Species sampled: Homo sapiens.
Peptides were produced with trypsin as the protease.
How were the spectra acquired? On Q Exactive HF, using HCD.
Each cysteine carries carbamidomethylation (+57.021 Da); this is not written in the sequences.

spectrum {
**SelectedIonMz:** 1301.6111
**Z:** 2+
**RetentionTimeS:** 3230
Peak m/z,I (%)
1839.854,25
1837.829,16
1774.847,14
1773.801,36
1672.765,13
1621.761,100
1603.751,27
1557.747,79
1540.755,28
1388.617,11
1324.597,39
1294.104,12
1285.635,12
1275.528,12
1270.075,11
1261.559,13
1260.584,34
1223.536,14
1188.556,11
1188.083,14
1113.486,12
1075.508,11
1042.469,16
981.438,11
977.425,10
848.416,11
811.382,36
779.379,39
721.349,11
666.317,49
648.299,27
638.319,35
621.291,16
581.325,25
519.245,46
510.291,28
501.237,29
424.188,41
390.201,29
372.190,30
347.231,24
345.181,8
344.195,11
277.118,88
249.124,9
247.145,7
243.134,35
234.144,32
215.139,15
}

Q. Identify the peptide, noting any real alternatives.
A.
1. ELFEFVTDPSITHENM[Oxidation]DAYLSK: near certain

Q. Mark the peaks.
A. 234.144: y2, 347.231: y3, 510.291: y4, 581.325: y5, 1223.536: y10, 1324.597: y11, 1621.761: y14, 811.382: y14++, 1837.829: y16, 1042.469: y18++, 243.134: b2, 390.201: b3, 519.245: b4, 666.317: b5, 981.438: b8, 1260.584: y11-CH4SO, 1557.747: y14-CH4SO, 1603.751: y14-H2O, 779.379: y14-CH4SO++, 372.190: b3-H2O, 501.237: b4-H2O, 648.299: b5-H2O, 848.416: b7-H2O, 215.139: a2, 638.319: a5, 247.145: int. FV, 249.124: int. FE-CO, 277.118: int. FE, 424.188: int. FEF

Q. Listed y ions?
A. y2, y3, y4, y5, y10, y11, y14, y16 and y18.

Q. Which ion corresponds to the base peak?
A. m/z: 1621.761 | Ion: y14 | Description: the last 14 residues (PSITHENMDAYLSK), charge 1+